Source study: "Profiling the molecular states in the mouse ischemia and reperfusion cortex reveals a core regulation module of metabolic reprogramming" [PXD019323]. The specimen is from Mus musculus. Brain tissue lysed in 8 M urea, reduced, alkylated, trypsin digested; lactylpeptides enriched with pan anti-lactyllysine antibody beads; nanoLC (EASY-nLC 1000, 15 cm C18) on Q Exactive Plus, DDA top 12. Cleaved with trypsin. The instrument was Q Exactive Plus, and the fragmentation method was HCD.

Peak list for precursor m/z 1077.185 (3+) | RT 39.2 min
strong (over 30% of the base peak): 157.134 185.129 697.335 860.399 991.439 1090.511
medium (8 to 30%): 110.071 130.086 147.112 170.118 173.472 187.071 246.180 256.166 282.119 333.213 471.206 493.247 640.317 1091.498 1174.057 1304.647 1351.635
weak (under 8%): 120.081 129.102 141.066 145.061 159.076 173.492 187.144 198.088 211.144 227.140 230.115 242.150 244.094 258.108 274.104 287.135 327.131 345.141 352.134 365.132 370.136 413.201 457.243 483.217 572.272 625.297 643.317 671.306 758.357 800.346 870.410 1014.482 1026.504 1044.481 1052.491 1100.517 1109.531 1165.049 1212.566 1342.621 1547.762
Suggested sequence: LAASGEGGLQELSGHFENQK[hydroxyisobutyryl]VMYGFC[Carbamidomethyl]SVK
Certainty: 90%
Competing matches: none found
Modifications: hydroxyisobutyrylation on K20 and carbamidomethylation on C26 | Chemical formula: C141H217N37O46S2 | Calculated monoisotopic mass: 3228.5220 Da | Order not fixed by the main ion series: L1-A2, S4-G8, L9-L12, S13-Q19
Fragment ions: y1 147.112, y2 246.180, y3 333.213, y4 493.247, y5 640.317, y6 697.335, y7 860.399, y8 991.439, y9 1090.511, y10 1304.647, y17++ 1052.491, b2 185.129, b3 256.166, b8 643.317, y1-H2O 129.102, y1-NH3 130.086, y18-NH3++ 1100.517, y19-NH3++ 1165.049, y23-NH3++ 1342.621, b8-H2O 625.297, b12-NH3 1109.531, a2 157.134, internal-AS-H2O 141.066, internal-SG 145.061, internal-AS 159.076, internal-GE 187.071, internal-AAS 230.115, internal-LQ 242.150, internal-EN 244.094, internal-QE 258.108, internal-SGE 274.104, internal-SGH 282.119, internal-AASG 287.135, internal-ASGE 345.141, internal-MYG 352.134, internal-NQK[hydroxyisobutyryl] 457.243, immonium H 110.071, immonium F 120.081